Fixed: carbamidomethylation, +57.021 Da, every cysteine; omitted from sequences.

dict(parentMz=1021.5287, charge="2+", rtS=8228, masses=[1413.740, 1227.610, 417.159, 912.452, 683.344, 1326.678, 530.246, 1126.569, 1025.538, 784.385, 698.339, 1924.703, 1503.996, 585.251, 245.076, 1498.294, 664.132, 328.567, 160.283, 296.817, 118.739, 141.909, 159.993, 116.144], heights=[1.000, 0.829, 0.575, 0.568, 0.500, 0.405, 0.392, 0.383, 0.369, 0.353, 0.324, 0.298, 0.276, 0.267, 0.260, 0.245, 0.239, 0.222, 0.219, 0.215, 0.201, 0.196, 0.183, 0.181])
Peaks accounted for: 683.34 [y6], 784.39 [y7 +T], 912.45 [y8 +Q], 1025.54 [y9 +I], 1126.57 [y10 +T], 1227.61 [y11 +T], 1326.68 [y12 +V], 1413.74 [y13 +S], 417.16 [b4], 530.25 [b5 +I], 698.34 [b7-H2O], 245.08 [internal DE]
Peptide: ATDEIVSVTTIQTPNPAER
Assignment confidence: very strong
Precursor mass error: +4.9 ppm | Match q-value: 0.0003 | From protein: Uncharacterized protein (LOC112287700, A0A7I4EYT0) | Protein positions: 227-245 | Organism: Physcomitrium patens | Precursor neutral mass: 2041.043 Da

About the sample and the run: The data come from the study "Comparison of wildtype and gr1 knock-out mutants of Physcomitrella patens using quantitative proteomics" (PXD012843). The specimen is from Physcomitrium patens. Sample details: material: protonema; treatment: high light; time: 1 h; mixed genotypes: wild type background (plastid roGFP2 sensor line) and gr1 knockout. The peptides result from digestion with trypsin. Acquired on Q Exactive with HCD.